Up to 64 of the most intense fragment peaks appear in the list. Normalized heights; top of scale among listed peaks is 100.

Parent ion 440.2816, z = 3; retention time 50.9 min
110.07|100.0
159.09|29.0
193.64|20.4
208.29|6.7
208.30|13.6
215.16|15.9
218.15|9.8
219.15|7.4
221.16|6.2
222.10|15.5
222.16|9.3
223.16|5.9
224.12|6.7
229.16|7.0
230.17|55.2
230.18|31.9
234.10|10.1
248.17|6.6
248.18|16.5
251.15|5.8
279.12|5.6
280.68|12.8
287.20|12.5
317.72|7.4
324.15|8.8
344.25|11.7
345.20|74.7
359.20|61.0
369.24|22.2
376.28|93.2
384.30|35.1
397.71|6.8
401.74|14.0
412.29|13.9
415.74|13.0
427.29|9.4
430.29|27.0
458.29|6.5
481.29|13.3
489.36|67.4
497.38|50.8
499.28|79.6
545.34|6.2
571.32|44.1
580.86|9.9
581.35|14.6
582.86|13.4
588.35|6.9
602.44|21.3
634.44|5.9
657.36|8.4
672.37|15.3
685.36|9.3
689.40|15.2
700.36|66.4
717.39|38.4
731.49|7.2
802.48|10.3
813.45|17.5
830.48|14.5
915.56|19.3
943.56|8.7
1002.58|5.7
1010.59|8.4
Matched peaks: y1 +K[TMT6plex] (376.28), y2 +L (489.36), y3 +L (602.44), y4 +E (731.49), b1(2+) +[TMT6plex]-R (193.64), b2(2+) +A (229.16), b3 +M (588.35), b4 +E (717.39), b4(2+) (359.20), b5 +L (830.48), b5(2+) (415.74), b6 +L (943.56), b3-17 (571.32), b4-17 (700.36), b5-17 (813.45), a4 (689.40), a5 (802.48), a6 (915.56), cleaved tag (230.17)
Interpretation: [TMT6plex]-RAMELLK[TMT6plex]
Probability correct: 50%
Other possibilities: [TMT6plex]-RAMEILK[TMT6plex] (confidence 50%)
The I/L forms fit the peaks equally well.
Measured neutral mass: 1317.823 Da

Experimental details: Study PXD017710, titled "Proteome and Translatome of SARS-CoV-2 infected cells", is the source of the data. Taxonomy: Homo sapiens. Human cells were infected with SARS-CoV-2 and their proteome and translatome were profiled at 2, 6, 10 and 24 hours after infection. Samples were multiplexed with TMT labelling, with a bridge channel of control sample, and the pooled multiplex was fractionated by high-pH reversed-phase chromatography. The sample: run type: fraction series; material: cells; fraction: 6. Proteins were digested with trypsin. The fragmentation method was HCD, and the measurements were made on Q Exactive HF.